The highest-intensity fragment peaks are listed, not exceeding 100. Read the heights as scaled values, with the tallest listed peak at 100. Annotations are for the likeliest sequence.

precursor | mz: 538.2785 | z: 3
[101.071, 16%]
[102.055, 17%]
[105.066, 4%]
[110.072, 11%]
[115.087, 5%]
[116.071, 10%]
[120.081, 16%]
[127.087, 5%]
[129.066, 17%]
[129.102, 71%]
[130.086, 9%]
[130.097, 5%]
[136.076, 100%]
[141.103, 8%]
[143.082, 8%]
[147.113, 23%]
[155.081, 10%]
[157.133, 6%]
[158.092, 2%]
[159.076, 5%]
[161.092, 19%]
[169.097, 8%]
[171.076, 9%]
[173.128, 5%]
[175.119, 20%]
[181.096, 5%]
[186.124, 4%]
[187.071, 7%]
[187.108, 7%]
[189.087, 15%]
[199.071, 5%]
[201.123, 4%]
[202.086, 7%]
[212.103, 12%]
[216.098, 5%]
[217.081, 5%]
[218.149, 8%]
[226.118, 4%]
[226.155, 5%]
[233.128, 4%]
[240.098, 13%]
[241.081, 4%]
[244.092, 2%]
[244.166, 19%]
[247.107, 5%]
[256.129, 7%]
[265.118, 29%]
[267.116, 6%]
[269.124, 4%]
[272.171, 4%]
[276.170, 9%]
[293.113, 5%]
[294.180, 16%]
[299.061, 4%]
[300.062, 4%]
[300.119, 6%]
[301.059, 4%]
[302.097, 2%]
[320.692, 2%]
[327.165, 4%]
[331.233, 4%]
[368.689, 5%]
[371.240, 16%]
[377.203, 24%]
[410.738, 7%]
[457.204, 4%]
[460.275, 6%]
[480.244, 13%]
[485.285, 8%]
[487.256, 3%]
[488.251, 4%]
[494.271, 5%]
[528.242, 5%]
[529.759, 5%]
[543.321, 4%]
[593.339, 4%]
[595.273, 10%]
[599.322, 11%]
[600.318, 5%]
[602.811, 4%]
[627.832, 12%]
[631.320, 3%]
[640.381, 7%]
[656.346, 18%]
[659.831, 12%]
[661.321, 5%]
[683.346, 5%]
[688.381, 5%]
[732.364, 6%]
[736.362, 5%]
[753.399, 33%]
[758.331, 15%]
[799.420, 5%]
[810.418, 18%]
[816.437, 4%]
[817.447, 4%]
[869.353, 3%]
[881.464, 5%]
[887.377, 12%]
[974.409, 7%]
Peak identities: 175.119 is y1 +R; 371.240 is y3 +PV; 186.124 is y3^2; 485.285 is y4 +N; 599.322 is y5 +N; 656.346 is y6 +G; 753.399 is y7 +P; 377.203 is y7^2; 810.418 is y8 +G; 881.464 is y9 +A; 276.170 is b2 +FK; 732.364 is b7; 158.092 is y1-NH3; 368.689 is y7-NH3^2; 600.318 is b6-H2O; 661.321 is b14-H2O^2; 212.103 is internal-GPG; 226.118 is internal-AGP; 256.129 is internal-PAS; 269.124 is internal-PGN; 457.204 is internal-PASSN; 528.242 is internal-PASSNA; 120.081 is immonium F
Top hit: FKPASSNAGPGNNPVR (confident)
Modified residues: none; Molecular formula: C69H109N23O22; Mass error: +1.2 ppm; Protein match: Protein bunched, class 2/F/G isoform (bun, Q24523); Location: 10-25; Neutral mass: 1611.814 Da; Order taken from the database: F1-K2, P3-N7, P14-V15

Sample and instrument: The biological source of the sample is Drosophila melanogaster. Enzyme: trypsin. Precursors were fragmented using HCD; instrument: Q Exactive.